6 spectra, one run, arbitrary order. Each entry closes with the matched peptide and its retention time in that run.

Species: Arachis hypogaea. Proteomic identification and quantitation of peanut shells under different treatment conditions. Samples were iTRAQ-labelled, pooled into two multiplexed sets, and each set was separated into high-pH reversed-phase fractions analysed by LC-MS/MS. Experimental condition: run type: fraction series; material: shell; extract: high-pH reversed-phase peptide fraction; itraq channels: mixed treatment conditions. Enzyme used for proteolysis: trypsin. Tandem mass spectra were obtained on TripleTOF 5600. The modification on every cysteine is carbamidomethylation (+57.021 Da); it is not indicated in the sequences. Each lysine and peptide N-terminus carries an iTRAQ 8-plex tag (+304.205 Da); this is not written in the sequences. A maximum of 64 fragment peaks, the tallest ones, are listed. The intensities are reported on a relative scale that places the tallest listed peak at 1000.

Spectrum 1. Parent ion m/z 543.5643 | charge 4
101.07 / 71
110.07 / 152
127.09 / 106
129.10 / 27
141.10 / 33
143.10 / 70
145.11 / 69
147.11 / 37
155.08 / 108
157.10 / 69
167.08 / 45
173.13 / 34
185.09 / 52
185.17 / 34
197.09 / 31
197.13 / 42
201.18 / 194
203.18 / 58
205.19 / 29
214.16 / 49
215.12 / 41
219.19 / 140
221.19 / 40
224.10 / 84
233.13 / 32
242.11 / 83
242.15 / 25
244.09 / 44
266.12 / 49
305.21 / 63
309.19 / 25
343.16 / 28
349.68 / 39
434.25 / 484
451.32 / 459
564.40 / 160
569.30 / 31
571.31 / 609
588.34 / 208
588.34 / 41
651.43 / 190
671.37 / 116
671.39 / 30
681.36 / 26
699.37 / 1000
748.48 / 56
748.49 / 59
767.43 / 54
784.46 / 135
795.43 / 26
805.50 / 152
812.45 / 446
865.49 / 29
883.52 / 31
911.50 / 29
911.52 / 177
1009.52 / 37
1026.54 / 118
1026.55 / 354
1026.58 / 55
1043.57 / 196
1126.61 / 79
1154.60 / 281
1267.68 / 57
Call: EHQIVDQLVGPSLK, near certain
Ions assigned: 101.07 [Q immonium] | 110.07 [H immonium] | 127.09 [int. GP-CO] | 129.10 [int. VG-CO] | 155.08 [int. GP] | 157.10 [int. VG] | 167.08 [int. PS-H2O] | 185.09 [int. PS] | 224.10 [int. GPS-H2O] | 242.11 [int. GPS] | 244.09 [int. DQ] | 266.12 [int. HQ] | 305.21 [whole tag] | 343.16 [int. VDQ] | 434.25 [b1] | 451.32 [y1] | 564.40 [y2] | 571.31 [b2] | 651.43 [y3] | 671.37 [a3] | 681.36 [b3-H2O] | 699.37 [b3] | 748.49 [y4] | 784.46 [a4] | 795.43 [b4-NH3] | 805.50 [y5] | 812.45 [b4] | 883.52 [a5] | 911.52 [b5] | 1009.52 [b6-NH3] | 1026.55 [b6] | 1126.61 [a7] | 1154.60 [b7] | 1267.68 [b8]
tR = 22.1 min

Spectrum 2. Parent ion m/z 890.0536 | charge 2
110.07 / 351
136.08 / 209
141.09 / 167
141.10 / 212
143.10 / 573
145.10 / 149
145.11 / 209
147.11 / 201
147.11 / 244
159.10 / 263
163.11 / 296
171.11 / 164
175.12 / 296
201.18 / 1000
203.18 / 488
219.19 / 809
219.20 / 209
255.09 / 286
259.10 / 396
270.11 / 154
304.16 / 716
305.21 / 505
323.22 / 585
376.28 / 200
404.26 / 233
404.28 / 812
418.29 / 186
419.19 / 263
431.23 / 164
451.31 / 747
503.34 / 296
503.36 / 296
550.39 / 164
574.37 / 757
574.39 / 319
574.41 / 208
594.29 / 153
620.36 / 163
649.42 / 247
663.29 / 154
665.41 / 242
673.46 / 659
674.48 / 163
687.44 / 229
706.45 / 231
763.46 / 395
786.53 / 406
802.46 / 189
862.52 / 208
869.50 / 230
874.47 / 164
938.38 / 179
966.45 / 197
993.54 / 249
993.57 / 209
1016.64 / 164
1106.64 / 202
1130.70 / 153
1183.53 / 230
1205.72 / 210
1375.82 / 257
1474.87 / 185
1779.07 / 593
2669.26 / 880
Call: VVAVIMVGGPTK, near certain
Ions assigned: 376.28 [a1] | 404.28 [b1] | 451.31 [y1] | 503.36 [b2] | 574.39 [b3] | 649.42 [y3] | 673.46 [b4] | 706.45 [y4] | 763.46 [y5] | 786.53 [b5] | 862.52 [y6] | 993.57 [y7] | 1016.64 [b7] | 1106.64 [y8] | 1130.70 [b9] | 1205.72 [y9] | 1375.82 [y11]
tR = 31.8 min

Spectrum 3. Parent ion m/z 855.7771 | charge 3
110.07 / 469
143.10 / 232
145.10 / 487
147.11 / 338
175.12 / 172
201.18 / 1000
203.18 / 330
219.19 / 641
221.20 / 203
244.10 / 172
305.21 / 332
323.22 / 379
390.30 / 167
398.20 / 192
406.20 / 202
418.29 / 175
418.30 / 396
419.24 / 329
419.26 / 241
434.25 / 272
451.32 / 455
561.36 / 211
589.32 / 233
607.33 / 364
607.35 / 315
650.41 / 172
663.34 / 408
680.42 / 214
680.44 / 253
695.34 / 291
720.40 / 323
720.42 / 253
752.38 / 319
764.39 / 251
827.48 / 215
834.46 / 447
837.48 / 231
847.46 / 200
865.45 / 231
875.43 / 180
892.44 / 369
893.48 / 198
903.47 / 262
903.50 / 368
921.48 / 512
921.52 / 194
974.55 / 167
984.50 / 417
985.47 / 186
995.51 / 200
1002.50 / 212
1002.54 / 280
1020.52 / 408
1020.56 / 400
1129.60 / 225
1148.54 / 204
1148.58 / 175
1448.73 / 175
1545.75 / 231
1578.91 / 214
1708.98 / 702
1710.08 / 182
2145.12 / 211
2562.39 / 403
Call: NSTINSVPSGGVQQQTGSLSSGR, near certain
Ions assigned: 175.12 [y1] | 398.20 [int. NSVP] | 406.20 [y4] | 419.26 [b1] | 589.32 [b3-H2O] | 607.33 [b3] | 663.34 [y7] | 720.42 [b4] | 764.39 [y8] | 834.46 [b5] | 875.43 [y9-NH3] | 892.44 [y9] | 903.47 [b6-H2O] | 921.48 [b6] | 1002.50 [y10-H2O] | 1002.54 [b7-H2O] | 1020.52 [y10] | 1020.56 [b7] | 1148.58 [y11] | 1448.73 [y15] | 1545.75 [y16]
tR = 11.1 min

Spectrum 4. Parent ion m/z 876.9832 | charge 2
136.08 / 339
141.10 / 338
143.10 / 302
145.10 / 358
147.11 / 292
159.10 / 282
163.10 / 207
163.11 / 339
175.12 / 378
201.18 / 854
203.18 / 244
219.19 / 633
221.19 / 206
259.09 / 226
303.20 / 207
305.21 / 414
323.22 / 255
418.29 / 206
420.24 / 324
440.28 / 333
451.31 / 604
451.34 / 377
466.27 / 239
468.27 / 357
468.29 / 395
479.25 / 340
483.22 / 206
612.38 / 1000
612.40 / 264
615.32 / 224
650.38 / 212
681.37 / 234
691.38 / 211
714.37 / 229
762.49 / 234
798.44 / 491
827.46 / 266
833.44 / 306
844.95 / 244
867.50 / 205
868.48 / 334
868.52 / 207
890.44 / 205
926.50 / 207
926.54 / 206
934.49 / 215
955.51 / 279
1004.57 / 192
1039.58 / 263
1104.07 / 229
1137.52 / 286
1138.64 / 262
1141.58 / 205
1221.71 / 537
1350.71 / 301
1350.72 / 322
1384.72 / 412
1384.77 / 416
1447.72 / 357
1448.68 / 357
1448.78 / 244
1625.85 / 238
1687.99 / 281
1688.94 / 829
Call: YM(ox)VIQGEPGAVIR, near certain
Ions assigned: 136.08 [Y immonium] | 175.12 [y1] | 305.21 [whole tag] | 440.28 [a1] | 468.27 [b1] | 612.38 [y6] | 615.32 [b2] | 650.38 [b3-CH4SO] | 714.37 [b3] | 798.44 [y8] | 827.46 [b4] | 868.48 [precursor-NH3^2] | 926.50 [y9] | 955.51 [b5] | 1039.58 [y10] | 1138.64 [y11] | 1141.58 [b7] | 1447.72 [b11-H2O]
tR = 26.2 min

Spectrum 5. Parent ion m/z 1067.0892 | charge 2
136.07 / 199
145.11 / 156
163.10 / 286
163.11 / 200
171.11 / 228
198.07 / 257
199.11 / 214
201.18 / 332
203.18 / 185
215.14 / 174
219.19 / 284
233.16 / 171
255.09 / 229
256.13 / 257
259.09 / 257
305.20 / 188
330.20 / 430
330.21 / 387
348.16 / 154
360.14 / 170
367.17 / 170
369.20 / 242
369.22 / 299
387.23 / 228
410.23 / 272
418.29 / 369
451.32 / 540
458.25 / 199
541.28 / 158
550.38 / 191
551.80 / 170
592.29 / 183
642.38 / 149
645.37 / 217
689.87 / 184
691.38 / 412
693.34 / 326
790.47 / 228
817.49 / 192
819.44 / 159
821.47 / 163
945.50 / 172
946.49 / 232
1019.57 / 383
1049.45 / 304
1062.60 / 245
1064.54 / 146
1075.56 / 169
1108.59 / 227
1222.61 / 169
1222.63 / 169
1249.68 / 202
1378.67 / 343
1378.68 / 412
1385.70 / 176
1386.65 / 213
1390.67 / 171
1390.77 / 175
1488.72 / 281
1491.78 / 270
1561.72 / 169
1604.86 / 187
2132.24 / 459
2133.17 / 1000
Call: IGTDQSLTEEILAAGPTL, near certain
Ions assigned: 215.14 [y2-H2O] | 256.13 [int. GPT] | 330.20 [y3] | 369.22 [y4-H2O] | 387.23 [y4] | 418.29 [b1] | 458.25 [y5] | 642.38 [y7] | 691.38 [b4] | 819.44 [b5] | 1019.57 [b7] | 1249.68 [b9] | 1378.68 [b10] | 1491.78 [b11] | 1604.86 [b12]
tR = 54.6 min

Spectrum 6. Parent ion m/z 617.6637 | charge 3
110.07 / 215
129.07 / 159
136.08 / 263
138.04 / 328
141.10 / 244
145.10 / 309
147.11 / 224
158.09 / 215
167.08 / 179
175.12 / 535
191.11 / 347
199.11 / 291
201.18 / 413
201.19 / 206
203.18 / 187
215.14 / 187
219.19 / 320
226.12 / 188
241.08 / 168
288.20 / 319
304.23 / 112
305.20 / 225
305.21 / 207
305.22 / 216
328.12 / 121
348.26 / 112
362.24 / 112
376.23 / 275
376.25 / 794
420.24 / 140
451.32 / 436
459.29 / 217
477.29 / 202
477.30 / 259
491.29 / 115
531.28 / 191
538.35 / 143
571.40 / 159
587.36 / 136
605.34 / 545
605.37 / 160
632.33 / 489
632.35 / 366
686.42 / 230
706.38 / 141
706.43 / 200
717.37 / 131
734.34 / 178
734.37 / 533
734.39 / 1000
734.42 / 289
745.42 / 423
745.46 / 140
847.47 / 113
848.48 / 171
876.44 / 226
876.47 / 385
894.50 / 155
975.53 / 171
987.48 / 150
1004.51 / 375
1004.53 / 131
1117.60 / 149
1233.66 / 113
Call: ATQEIQMLTNELR, near certain
Ions assigned: 158.09 [y1-NH3] | 175.12 [y1] | 288.20 [y2] | 305.21 [whole tag] | 348.26 [a1] | 376.25 [b1] | 459.29 [b2-H2O] | 477.30 [b2] | 531.28 [y4] | 605.34 [b3] | 632.35 [y5] | 717.37 [b4-NH3] | 734.39 [b4] | 745.42 [y6] | 847.47 [b5] | 876.47 [y7] | 975.53 [b6] | 987.48 [y8-NH3] | 1004.51 [y8] | 1117.60 [y9]
tR = 44.5 min